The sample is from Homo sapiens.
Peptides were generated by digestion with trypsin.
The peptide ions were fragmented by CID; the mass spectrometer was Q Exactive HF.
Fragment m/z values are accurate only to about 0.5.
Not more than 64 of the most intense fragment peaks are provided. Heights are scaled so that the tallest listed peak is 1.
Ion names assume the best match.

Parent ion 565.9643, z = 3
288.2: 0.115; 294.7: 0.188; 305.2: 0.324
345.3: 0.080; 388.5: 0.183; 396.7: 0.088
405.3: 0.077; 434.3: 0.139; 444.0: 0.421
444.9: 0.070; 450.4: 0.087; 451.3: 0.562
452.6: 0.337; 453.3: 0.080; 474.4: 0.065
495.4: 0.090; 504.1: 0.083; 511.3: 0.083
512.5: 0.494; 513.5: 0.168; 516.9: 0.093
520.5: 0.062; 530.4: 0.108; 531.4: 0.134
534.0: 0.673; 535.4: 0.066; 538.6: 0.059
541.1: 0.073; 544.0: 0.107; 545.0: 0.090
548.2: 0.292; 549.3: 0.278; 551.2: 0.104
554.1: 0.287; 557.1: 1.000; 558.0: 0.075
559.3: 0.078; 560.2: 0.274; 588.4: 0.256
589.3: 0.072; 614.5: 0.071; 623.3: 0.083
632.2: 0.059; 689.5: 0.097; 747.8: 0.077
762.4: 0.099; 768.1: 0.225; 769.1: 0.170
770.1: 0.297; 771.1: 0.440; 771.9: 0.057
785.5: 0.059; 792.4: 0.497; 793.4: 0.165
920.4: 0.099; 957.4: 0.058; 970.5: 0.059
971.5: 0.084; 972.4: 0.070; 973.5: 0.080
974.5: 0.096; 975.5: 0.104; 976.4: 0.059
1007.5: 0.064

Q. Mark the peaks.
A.
y1 451.3
y2 588.4
y2²⁺ 294.7
y3 689.5
y3²⁺ 345.3
y5²⁺ 452.6
y8²⁺ 632.2
b1 434.3
b4 792.4
b4²⁺ 396.7
b5 920.4
b6 1007.5
b6²⁺ 504.1
b6-H2O²⁺ 495.4
a2 535.4
parent-H2O³⁺ 560.2
y2 13C 589.3
b4 13C 793.4

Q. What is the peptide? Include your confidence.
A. [TMTpro]-EENDQSTHK[TMTpro]
Posterior probability: 99%

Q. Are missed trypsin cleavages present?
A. Missed sites: 0.

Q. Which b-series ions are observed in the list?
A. b1, b4, b5 and b6.